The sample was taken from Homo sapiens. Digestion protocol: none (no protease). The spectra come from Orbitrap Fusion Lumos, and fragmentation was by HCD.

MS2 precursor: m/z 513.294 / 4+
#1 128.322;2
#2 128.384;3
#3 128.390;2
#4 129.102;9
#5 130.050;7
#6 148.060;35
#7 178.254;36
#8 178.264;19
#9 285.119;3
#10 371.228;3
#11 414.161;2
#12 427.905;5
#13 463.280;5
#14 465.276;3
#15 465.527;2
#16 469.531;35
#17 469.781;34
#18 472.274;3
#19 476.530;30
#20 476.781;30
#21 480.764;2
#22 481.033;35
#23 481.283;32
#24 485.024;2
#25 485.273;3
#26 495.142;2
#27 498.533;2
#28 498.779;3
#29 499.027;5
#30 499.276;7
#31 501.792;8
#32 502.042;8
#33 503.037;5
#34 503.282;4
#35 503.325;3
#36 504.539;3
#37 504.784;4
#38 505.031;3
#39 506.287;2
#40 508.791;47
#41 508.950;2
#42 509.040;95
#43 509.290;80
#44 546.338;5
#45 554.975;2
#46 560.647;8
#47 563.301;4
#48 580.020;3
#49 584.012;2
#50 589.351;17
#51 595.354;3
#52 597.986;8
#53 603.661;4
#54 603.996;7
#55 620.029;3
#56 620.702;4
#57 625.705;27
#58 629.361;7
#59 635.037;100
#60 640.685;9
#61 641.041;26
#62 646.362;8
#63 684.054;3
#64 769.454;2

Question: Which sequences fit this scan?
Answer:
#1 IKERIERVKKAREEHE	very strong

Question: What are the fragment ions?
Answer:
635.04: b15+++
509.04: precursor-NH3++++
509.29: precursor-NH3++++ M+1
508.79: precursor-H2O++++
148.06: y1+
589.35: b14+++
646.36: y15+++
560.65: y13+++
604.00: y14+++ M+1
130.05: y1-H2O+
546.34: b13+++
463.28: b7++
427.91: y10+++
603.66: y14+++
563.30: y9++
285.12: y2+
503.33: b12+++
371.23: b3+
684.05: precursor+++
485.27: y15++++ M+1
769.45: b6+
414.16: y3+
485.02: y15++++